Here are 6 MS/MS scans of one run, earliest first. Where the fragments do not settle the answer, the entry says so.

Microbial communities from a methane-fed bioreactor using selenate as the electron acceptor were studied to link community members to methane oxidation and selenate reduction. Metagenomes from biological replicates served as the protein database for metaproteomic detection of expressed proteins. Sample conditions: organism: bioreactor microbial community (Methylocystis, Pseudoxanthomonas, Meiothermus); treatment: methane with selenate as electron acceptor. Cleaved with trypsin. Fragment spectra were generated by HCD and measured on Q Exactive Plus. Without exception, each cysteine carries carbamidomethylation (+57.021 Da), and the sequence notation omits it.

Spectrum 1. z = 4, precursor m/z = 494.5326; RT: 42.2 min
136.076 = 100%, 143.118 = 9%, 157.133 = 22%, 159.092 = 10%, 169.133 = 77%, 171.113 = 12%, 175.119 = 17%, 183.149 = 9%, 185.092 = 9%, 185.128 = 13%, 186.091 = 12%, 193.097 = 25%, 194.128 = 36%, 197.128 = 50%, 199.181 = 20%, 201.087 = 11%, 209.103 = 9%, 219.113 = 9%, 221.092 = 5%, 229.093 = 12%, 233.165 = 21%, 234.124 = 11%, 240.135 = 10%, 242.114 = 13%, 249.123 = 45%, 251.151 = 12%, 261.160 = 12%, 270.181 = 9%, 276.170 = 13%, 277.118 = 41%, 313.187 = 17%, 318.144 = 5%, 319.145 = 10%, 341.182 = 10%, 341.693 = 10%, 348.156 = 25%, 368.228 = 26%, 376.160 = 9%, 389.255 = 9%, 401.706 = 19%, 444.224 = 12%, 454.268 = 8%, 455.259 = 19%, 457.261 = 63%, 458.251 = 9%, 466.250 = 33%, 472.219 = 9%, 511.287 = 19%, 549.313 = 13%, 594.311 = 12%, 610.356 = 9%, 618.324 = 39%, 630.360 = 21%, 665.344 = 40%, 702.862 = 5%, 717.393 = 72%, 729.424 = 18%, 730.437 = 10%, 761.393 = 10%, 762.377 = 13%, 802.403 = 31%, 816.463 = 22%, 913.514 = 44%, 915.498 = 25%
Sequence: VAGREVALGAHPVGTDLRR via the M+1 peak
Assignment confidence: toss-up
Fragment ions:
136.076 = 100% n/a, 143.118 = 9% a2, 157.133 = 22% n/a, 159.092 = 10% n/a, 169.133 = 77% n/a, 171.113 = 12% b2, 175.119 = 17% y1, 183.149 = 9% n/a, 185.092 = 9% n/a, 185.128 = 13% n/a, 186.091 = 12% n/a, 193.097 = 25% n/a, 194.128 = 36% n/a, 197.128 = 50% n/a, 199.181 = 20% n/a, 201.087 = 11% n/a, 209.103 = 9% n/a, 219.113 = 9% n/a, 221.092 = 5% n/a, 229.093 = 12% n/a, 233.165 = 21% n/a, 234.124 = 11% n/a, 240.135 = 10% n/a, 242.114 = 13% n/a, 249.123 = 45% n/a, 251.151 = 12% n/a, 261.160 = 12% n/a, 270.181 = 9% n/a, 276.170 = 13% n/a, 277.118 = 41% n/a, 313.187 = 17% n/a, 318.144 = 5% n/a, 319.145 = 10% n/a, 341.182 = 10% n/a, 341.693 = 10% n/a, 348.156 = 25% n/a, 368.228 = 26% n/a, 376.160 = 9% n/a, 389.255 = 9% n/a, 401.706 = 19% n/a, 444.224 = 12% n/a, 454.268 = 8% n/a, 455.259 = 19% n/a, 457.261 = 63% y8^2+, 458.251 = 9% n/a, 466.250 = 33% n/a, 472.219 = 9% n/a, 511.287 = 19% n/a, 549.313 = 13% n/a, 594.311 = 12% n/a, 610.356 = 9% n/a, 618.324 = 39% n/a, 630.360 = 21% n/a, 665.344 = 40% n/a, 702.862 = 5% n/a, 717.393 = 72% y6, 729.424 = 18% n/a, 730.437 = 10% n/a, 761.393 = 10% n/a, 762.377 = 13% n/a, 802.403 = 31% n/a, 816.463 = 22% y7, 913.514 = 44% y8, 915.498 = 25% n/a

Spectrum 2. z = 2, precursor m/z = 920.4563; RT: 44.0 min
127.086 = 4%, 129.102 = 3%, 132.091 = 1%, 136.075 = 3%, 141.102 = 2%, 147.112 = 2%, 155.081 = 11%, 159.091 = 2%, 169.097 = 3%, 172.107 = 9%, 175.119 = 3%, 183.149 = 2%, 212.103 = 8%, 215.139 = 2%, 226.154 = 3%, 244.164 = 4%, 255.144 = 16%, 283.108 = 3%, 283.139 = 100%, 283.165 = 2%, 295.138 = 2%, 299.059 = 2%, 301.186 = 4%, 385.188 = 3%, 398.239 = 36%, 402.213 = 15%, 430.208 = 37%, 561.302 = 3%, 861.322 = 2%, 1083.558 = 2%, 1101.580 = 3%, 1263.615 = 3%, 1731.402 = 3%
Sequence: (+26)-AGQFFVGATLNM(ox)YPGPK
Assignment confidence: very likely
Theoretical neutral mass: 1838.9025 Da
Fragment ions:
127.086 = 4% a2, 129.102 = 3% y1-18, 132.091 = 1% n/a, 136.075 = 3% Y immonium, 141.102 = 2% n/a, 147.112 = 2% y1, 155.081 = 11% b2, 159.091 = 2% n/a, 169.097 = 3% n/a, 172.107 = 9% n/a, 175.119 = 3% n/a, 183.149 = 2% n/a, 212.103 = 8% n/a, 215.139 = 2% int(TL), 226.154 = 3% y2-18, 244.164 = 4% y2, 255.144 = 16% a3, 283.108 = 3% n/a, 283.139 = 100% b3, 283.165 = 2% n/a, 295.138 = 2% n/a, 299.059 = 2% n/a, 301.186 = 4% y3, 385.188 = 3% n/a, 398.239 = 36% y4, 402.213 = 15% a4, 430.208 = 37% b4, 561.302 = 3% y5, 861.322 = 2% n/a, 1083.558 = 2% n/a, 1101.580 = 3% n/a, 1263.615 = 3% n/a, 1731.402 = 3% n/a

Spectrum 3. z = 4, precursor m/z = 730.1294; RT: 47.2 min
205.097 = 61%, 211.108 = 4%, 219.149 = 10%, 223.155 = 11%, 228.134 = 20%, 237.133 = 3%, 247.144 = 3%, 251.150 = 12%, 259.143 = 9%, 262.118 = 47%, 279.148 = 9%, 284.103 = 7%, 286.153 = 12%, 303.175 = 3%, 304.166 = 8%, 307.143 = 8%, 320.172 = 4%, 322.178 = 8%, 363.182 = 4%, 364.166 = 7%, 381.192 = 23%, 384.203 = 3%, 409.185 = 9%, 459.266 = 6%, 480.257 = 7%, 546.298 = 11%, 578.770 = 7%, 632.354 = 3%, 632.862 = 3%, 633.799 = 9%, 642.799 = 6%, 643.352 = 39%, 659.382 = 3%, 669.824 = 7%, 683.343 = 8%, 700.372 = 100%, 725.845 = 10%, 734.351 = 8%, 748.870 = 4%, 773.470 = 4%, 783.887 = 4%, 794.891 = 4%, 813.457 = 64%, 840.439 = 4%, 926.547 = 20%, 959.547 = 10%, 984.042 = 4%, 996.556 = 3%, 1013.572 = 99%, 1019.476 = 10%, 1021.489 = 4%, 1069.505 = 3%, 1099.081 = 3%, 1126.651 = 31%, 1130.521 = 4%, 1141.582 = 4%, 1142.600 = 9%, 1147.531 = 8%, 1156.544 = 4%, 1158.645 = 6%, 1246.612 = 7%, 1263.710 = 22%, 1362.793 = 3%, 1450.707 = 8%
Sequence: GFGFVQSNDGGKDVFVHISILGPSGVNR(me)
Assignment confidence: very likely
Theoretical neutral mass: 2916.4882 Da
Fragment ions:
205.097 = 61% b2, 211.108 = 4% n/a, 219.149 = 10% int(FV-28), 223.155 = 11% int(HI-28), 228.134 = 20% int(VQ), 237.133 = 3% int(VH), 247.144 = 3% int(FV), 251.150 = 12% int(HI), 259.143 = 9% n/a, 262.118 = 47% b3, 279.148 = 9% n/a, 284.103 = 7% n/a, 286.153 = 12% y2-17, 303.175 = 3% y2, 304.166 = 8% int(GFV), 307.143 = 8% n/a, 320.172 = 4% n/a, 322.178 = 8% y6^2+, 363.182 = 4% n/a, 364.166 = 7% n/a, 381.192 = 23% a4, 384.203 = 3% int(FVH), 409.185 = 9% b4, 459.266 = 6% y4, 480.257 = 7% n/a, 546.298 = 11% y5, 578.770 = 7% n/a, 632.354 = 3% y12^2+, 632.862 = 3% y12^2+ iso1, 633.799 = 9% n/a, 642.799 = 6% n/a, 643.352 = 39% y6, 659.382 = 3% n/a, 669.824 = 7% n/a, 683.343 = 8% y7-17, 700.372 = 100% y7, 725.845 = 10% n/a, 734.351 = 8% n/a, 748.870 = 4% n/a, 773.470 = 4% n/a, 783.887 = 4% n/a, 794.891 = 4% n/a, 813.457 = 64% y8, 840.439 = 4% n/a, 926.547 = 20% y9, 959.547 = 10% n/a, 984.042 = 4% n/a, 996.556 = 3% y10-17, 1013.572 = 99% y10, 1019.476 = 10% n/a, 1021.489 = 4% n/a, 1069.505 = 3% n/a, 1099.081 = 3% n/a, 1126.651 = 31% y11, 1130.521 = 4% n/a, 1141.582 = 4% y22^2+, 1142.600 = 9% n/a, 1147.531 = 8% n/a, 1156.544 = 4% n/a, 1158.645 = 6% n/a, 1246.612 = 7% n/a, 1263.710 = 22% y12, 1362.793 = 3% y13, 1450.707 = 8% n/a

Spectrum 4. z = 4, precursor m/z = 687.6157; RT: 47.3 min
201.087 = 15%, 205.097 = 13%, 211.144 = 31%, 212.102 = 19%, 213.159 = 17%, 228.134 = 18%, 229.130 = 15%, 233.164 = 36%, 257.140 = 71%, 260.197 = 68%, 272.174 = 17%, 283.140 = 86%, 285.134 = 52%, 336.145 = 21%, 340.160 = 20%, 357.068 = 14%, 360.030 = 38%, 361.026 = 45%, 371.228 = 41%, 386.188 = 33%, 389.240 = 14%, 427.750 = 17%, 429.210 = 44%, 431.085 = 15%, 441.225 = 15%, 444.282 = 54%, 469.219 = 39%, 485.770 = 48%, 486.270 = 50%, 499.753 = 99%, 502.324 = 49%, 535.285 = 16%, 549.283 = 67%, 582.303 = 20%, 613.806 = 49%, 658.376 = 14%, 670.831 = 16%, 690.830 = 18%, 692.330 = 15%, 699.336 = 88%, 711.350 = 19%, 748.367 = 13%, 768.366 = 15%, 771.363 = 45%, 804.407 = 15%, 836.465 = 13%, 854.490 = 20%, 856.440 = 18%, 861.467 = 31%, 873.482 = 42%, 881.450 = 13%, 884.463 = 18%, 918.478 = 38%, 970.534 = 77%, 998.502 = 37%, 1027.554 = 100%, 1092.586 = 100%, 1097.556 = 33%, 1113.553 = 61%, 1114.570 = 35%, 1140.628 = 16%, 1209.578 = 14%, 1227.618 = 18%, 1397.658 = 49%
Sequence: (+26)-WHVHAQVNVEGGGPIIGPGQWIEIK
Assignment confidence: toss-up
Fragment ions:
201.087 = 15% n/a, 205.097 = 13% n/a, 211.144 = 31% int(PI), 212.102 = 19% int(GGP), 213.159 = 17% n/a, 228.134 = 18% int(QV), 229.130 = 15% n/a, 233.164 = 36% n/a, 257.140 = 71% n/a, 260.197 = 68% y2, 272.174 = 17% n/a, 283.140 = 86% int(PGQ), 285.134 = 52% n/a, 336.145 = 21% n/a, 340.160 = 20% int(GPGQ), 357.068 = 14% n/a, 360.030 = 38% n/a, 361.026 = 45% n/a, 371.228 = 41% y3-18, 386.188 = 33% n/a, 389.240 = 14% y3, 427.750 = 17% n/a, 429.210 = 44% int(WIE), 431.085 = 15% n/a, 441.225 = 15% n/a, 444.282 = 54% n/a, 469.219 = 39% int(PGQW), 485.770 = 48% y8^2+, 486.270 = 50% y8^2+ iso1, 499.753 = 99% b8^2+, 502.324 = 49% y4, 535.285 = 16% n/a, 549.283 = 67% b9^2+, 582.303 = 20% int(PGQWI), 613.806 = 49% b10^2+, 658.376 = 14% n/a, 670.831 = 16% b12^2+, 690.830 = 18% b13-17^2+, 692.330 = 15% n/a, 699.336 = 88% b13^2+, 711.350 = 19% int(PGQWIE), 748.367 = 13% n/a, 768.366 = 15% b6-17, 771.363 = 45% n/a, 804.407 = 15% b15^2+, 836.465 = 13% n/a, 854.490 = 20% n/a, 856.440 = 18% y7-17, 861.467 = 31% n/a, 873.482 = 42% y7, 881.450 = 13% n/a, 884.463 = 18% b7, 918.478 = 38% n/a, 970.534 = 77% y8, 998.502 = 37% b8, 1027.554 = 100% y9, 1092.586 = 100% n/a, 1097.556 = 33% b9, 1113.553 = 61% n/a, 1114.570 = 35% b21-18^2+, 1140.628 = 16% y10, 1209.578 = 14% b10-17, 1227.618 = 18% n/a, 1397.658 = 49% b13

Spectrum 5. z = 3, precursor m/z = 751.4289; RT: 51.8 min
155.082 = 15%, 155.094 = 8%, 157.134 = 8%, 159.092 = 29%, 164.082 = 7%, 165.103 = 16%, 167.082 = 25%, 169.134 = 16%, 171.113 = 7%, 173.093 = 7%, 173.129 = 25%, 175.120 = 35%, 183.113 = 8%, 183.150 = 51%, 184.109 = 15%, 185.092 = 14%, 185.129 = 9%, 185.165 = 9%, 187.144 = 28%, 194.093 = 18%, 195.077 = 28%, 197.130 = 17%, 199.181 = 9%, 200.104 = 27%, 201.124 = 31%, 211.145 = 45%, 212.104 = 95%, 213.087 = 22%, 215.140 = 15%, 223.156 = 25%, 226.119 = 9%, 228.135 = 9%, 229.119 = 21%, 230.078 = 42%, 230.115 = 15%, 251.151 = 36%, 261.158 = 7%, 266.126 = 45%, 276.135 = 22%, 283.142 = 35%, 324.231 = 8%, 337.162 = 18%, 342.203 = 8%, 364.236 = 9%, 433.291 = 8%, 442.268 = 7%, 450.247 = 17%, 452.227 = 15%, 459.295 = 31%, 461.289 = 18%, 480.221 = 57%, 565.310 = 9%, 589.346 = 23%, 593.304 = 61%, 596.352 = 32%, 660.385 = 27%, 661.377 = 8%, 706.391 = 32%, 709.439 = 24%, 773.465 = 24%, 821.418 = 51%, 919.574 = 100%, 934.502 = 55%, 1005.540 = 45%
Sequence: N(deam)NIHIIDLAQTVPLLHQALK
Assignment confidence: toss-up
Runners-up: NN(deam)IHIIDLAQTVPLLHQALK (toss-up)
These differ only in where the modification sits.
Fragment ions for the first candidate:
155.082 = 15% n/a, 155.094 = 8% n/a, 157.134 = 8% n/a, 159.092 = 29% n/a, 164.082 = 7% n/a, 165.103 = 16% n/a, 167.082 = 25% n/a, 169.134 = 16% n/a, 171.113 = 7% n/a, 173.093 = 7% n/a, 173.129 = 25% n/a, 175.120 = 35% n/a, 183.113 = 8% n/a, 183.150 = 51% n/a, 184.109 = 15% n/a, 185.092 = 14% n/a, 185.129 = 9% n/a, 185.165 = 9% n/a, 187.144 = 28% n/a, 194.093 = 18% n/a, 195.077 = 28% n/a, 197.130 = 17% n/a, 199.181 = 9% n/a, 200.104 = 27% n/a, 201.124 = 31% n/a, 211.145 = 45% n/a, 212.104 = 95% n/a, 213.087 = 22% n/a, 215.140 = 15% n/a, 223.156 = 25% n/a, 226.119 = 9% n/a, 228.135 = 9% n/a, 229.119 = 21% n/a, 230.078 = 42% b2, 230.115 = 15% n/a, 251.151 = 36% n/a, 261.158 = 7% n/a, 266.126 = 45% n/a, 276.135 = 22% n/a, 283.142 = 35% n/a, 324.231 = 8% int(PLL), 337.162 = 18% int(HQA), 342.203 = 8% int(IID), 364.236 = 9% int(IHI), 433.291 = 8% n/a, 442.268 = 7% y4-17, 450.247 = 17% int(LHQA), 452.227 = 15% a4, 459.295 = 31% y4, 461.289 = 18% int(PLLH), 480.221 = 57% b4, 565.310 = 9% a5, 589.346 = 23% int(PLLHQ), 593.304 = 61% b5, 596.352 = 32% y5, 660.385 = 27% int(PLLHQA), 661.377 = 8% n/a, 706.391 = 32% b6, 709.439 = 24% y6, 773.465 = 24% n/a, 821.418 = 51% b7, 919.574 = 100% y8, 934.502 = 55% b8, 1005.540 = 45% b9

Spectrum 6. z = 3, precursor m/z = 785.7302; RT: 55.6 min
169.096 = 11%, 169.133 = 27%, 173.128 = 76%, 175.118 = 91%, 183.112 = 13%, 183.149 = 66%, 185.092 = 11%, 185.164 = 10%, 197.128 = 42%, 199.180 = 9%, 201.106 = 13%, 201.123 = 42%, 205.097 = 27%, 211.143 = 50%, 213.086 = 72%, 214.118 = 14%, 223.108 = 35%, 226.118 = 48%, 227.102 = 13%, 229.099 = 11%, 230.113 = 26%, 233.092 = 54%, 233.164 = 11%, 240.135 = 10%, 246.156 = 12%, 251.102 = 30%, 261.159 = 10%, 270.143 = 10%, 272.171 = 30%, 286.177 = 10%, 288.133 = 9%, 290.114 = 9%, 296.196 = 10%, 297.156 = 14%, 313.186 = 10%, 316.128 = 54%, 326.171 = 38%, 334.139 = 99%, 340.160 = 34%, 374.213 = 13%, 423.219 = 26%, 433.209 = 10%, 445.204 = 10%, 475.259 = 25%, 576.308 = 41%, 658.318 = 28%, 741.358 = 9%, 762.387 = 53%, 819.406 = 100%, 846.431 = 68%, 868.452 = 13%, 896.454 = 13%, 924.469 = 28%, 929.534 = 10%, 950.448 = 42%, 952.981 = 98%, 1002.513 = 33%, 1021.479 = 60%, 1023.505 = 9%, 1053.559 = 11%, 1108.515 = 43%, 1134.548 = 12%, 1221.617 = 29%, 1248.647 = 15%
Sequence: YSTVGGVPLPDLIAMGWTTQAR + a sodium ion in place of a proton (+21.982 Da) (site open)
Assignment confidence: very likely
Fragment ions:
169.096 = 11% n/a, 169.133 = 27% int(VP-28), 173.128 = 76% int(TV-28), 175.118 = 91% y1, 183.112 = 13% int(TV-18), 183.149 = 66% int(PL-28), 185.092 = 11% n/a, 185.164 = 10% n/a, 197.128 = 42% int(VP), 199.180 = 9% n/a, 201.106 = 13% n/a, 201.123 = 42% int(TV), 205.097 = 27% n/a, 211.143 = 50% int(PL), 213.086 = 72% n/a, 214.118 = 14% int(VGG), 223.108 = 35% a2, 226.118 = 48% n/a, 227.102 = 13% n/a, 229.099 = 11% n/a, 230.113 = 26% int(TQ), 233.092 = 54% b2-18, 233.164 = 11% n/a, 240.135 = 10% n/a, 246.156 = 12% y2, 251.102 = 30% b2, 261.159 = 10% n/a, 270.143 = 10% n/a, 272.171 = 30% n/a, 286.177 = 10% n/a, 288.133 = 9% int(WT), 290.114 = 9% n/a, 296.196 = 10% n/a, 297.156 = 14% n/a, 313.186 = 10% int(VGGV), 316.128 = 54% n/a, 326.171 = 38% n/a, 334.139 = 99% b3-18, 340.160 = 34% n/a, 374.213 = 13% y3, 423.219 = 26% n/a, 433.209 = 10% b4-18, 445.204 = 10% int(PLPD(na)), 475.259 = 25% y4, 576.308 = 41% y5, 658.318 = 28% n/a, 741.358 = 9% y13^2+, 762.387 = 53% y6, 819.406 = 100% y7, 846.431 = 68% y15^2+, 868.452 = 13% n/a, 896.454 = 13% n/a, 924.469 = 28% y17^2+, 929.534 = 10% n/a, 950.448 = 42% y8, 952.981 = 98% y18^2+, 1002.513 = 33% y19^2+, 1021.479 = 60% y9, 1023.505 = 9% n/a, 1053.559 = 11% n/a, 1108.515 = 43% b11, 1134.548 = 12% n/a, 1221.617 = 29% b12, 1248.647 = 15% n/a